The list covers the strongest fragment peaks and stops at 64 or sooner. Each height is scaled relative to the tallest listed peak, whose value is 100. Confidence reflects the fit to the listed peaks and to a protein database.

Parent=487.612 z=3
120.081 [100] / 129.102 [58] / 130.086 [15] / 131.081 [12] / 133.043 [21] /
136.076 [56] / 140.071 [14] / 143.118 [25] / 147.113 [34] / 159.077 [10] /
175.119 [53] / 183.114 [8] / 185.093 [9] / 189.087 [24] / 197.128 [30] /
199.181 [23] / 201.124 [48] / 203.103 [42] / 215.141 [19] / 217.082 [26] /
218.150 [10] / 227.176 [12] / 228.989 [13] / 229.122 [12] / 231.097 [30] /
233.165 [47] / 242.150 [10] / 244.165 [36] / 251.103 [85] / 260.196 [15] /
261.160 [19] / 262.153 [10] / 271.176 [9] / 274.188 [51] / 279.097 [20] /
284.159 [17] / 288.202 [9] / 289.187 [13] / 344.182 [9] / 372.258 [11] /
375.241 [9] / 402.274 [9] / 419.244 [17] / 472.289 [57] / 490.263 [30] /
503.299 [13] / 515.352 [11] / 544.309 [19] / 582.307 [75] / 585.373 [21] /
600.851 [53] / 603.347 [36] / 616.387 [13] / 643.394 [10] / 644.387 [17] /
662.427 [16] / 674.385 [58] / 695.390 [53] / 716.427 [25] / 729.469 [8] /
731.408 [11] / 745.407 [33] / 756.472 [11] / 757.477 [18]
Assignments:
- 129.102: y1-H2O
- 203.103: a2
- 244.165: y2
- 147.113: y1
- 231.097: b2
- 130.086: y1-NH3
- 616.387: y5
- 503.299: y4
- 372.258: y3
- 344.182: b3
- 729.469: y6
Hits:
1) TEILQM(ox)LLMKPK, very likely
Formula: C65H117N15O18S2; Theoretical neutral mass: 1459.8142 Da; Observed mass: 1459.814 Da; Order not shown by the fragments: T1-E2, L4-M6

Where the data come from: Sample details: organism: Metallosphaera javensis; material: whole cells; treatment: none (host monoculture). The proteins were cleaved with trypsin. Run on Orbitrap Exploris 480, fragmented with HCD.